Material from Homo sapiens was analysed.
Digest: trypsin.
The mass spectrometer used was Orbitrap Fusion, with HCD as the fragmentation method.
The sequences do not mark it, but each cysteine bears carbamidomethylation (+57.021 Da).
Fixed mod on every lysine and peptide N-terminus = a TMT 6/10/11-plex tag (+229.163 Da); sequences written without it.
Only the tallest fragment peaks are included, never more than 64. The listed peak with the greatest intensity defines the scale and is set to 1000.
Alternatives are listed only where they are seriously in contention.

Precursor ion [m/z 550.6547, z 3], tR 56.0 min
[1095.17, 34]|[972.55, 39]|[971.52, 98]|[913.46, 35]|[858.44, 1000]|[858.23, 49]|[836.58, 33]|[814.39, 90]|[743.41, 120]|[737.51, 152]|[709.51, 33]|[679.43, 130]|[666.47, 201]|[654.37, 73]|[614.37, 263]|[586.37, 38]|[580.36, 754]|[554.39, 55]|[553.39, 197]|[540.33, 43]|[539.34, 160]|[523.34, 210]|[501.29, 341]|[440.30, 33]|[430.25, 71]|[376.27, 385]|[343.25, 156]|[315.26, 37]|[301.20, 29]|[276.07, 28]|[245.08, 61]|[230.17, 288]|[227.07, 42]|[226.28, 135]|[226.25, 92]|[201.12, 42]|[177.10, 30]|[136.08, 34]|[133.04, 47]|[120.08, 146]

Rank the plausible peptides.
AEALEDLVGFK
Chance of being right: 0.99

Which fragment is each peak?
120.08: immonium F, 227.07: ED-H2O internal, 230.17: whole tag, 245.08: ED internal, 301.20: b1, 376.27: y1, 430.25: b2, 501.29: b3, 523.34: y2, 580.36: y3, 614.37: b4, 679.43: y4, 743.41: b5, 858.44: b6, 971.52: b7

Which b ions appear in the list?
b1, b2, b3, b4, b5, b6 and b7.

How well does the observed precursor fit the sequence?
The theoretical value, m/z 550.6553, yields a relative error of -1.1 ppm.